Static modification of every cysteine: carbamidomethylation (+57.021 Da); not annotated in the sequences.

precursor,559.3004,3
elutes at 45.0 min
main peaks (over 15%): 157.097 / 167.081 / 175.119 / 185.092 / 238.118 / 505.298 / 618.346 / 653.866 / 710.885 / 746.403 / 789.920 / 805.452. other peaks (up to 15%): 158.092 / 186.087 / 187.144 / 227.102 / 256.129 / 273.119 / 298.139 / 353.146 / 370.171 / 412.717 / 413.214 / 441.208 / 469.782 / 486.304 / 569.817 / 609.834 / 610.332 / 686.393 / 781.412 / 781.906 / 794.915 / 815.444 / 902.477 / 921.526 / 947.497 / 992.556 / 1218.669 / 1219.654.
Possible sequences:
1) PSANAPEAPAQRPLTR, probability 99%
Calculated mass: 1674.8802 Da | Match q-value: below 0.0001 | Source protein: Probable major facilitator superfamily (MFS) transporter (PA5370, Q9HTJ4) | Species: Pseudomonas aeruginosa | Measured neutral mass: 1674.879 Da | Order not shown by the fragments: P9-R12, P13-T15
Annotated peaks: y11++ at 618.346, y15++ at 789.920, y9++ at 505.298, y13++ at 710.885, y14++ at 746.403, y12++ at 653.866, a2 at 157.097, y1 at 175.119, b2 at 185.092, b2-H2O at 167.081, b3-H2O at 238.118, y8-NH3 at 921.526, b4 at 370.171, a5 at 413.214, b3 at 256.129, int. APE at 298.139, y8++ at 469.782, int. PE at 227.102, b4-NH3 at 353.146, b5 at 441.208, y11-NH3++ 13C at 610.332, y11-NH3++ at 609.834, y10++ at 569.817, int. AN at 186.087, y9-NH3 at 992.556, y15-NH3++ at 781.412, y4 at 486.304, y1-NH3 at 158.092, int. SAN at 273.119

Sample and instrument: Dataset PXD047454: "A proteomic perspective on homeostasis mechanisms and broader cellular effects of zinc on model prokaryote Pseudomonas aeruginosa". Taxon: Pseudomonas aeruginosa PAO1. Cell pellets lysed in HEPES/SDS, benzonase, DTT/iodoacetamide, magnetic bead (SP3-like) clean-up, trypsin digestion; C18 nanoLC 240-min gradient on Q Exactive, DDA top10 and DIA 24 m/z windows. Recorded for this sample: material: cells; medium: M9 minimal medium; time: 16 h (mid-log phase). The proteins were cleaved with trypsin. The measurements were made on Q Exactive.